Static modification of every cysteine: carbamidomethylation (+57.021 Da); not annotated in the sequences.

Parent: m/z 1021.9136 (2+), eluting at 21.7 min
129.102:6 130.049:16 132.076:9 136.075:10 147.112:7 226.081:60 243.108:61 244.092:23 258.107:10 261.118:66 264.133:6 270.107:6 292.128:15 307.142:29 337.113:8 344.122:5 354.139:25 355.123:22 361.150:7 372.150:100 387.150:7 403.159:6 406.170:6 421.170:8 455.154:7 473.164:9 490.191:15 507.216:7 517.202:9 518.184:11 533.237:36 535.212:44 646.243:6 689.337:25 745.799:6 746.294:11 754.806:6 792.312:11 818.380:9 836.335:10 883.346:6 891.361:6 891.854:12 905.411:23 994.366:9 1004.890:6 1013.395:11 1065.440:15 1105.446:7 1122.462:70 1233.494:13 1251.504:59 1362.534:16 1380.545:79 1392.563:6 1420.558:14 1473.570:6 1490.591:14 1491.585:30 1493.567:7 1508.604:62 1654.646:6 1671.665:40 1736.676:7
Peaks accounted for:
y1: 147.112
y2: 307.142
y4: 533.237
y5: 689.337
y6: 818.380
y7: 905.411
y8: 1065.440
y9: 1122.462
y10: 1251.504
y11: 1380.545
y12: 1508.604
y12^2: 754.806
y13: 1671.665
y13^2: 836.335
b1: 130.049
b2: 244.092
b3: 372.150
b4: 535.212
b6: 792.312
b14: 1736.676
y1-18: 129.102
y10-18: 1233.494
y11-18: 1362.534
y12-18: 1490.591
y12-17: 1491.585
y12-18^2: 745.799
y12-17^2: 746.294
y13-17: 1654.646
y14-18^2: 891.361
y14-17^2: 891.854
b2-18: 226.081
b3-18: 354.139
b3-17: 355.123
b4-18: 517.202
b4-17: 518.184
b5-17: 646.243
a4: 507.216
parent-17^2: 1013.395
internal-NQ: 243.108
internal-QE: 258.107
internal-QY-28: 264.133
internal-QY: 292.128
internal-QEE: 387.150
internal-YQE-18: 403.159
internal-NQY: 406.170
internal-YQE: 421.170
immonium Y: 136.075
Sequences that fit: {"(+42.01)-SNQYQEEGCSERPECK": "confident"}
Mods: acetylation on the N-terminus
Precursor mass error: +1.0 ppm
Explained intensity: 85%
Bond coverage: 14 of 15
Organism: Homo sapiens
Observed mass: 2041.813 Da
Stretches of unproven order: P13-E14

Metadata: Taxonomy: Homo sapiens. Conditions of this sample: clinical group: histologically normal; time: fetal; material: testis; extract: basic reversed-phase peptide fractionation; method: basic reversed-phase fractionation, LTQ Orbitrap Elite; fraction: 17. The sample was digested using trypsin. The data were collected using HCD fragmentation.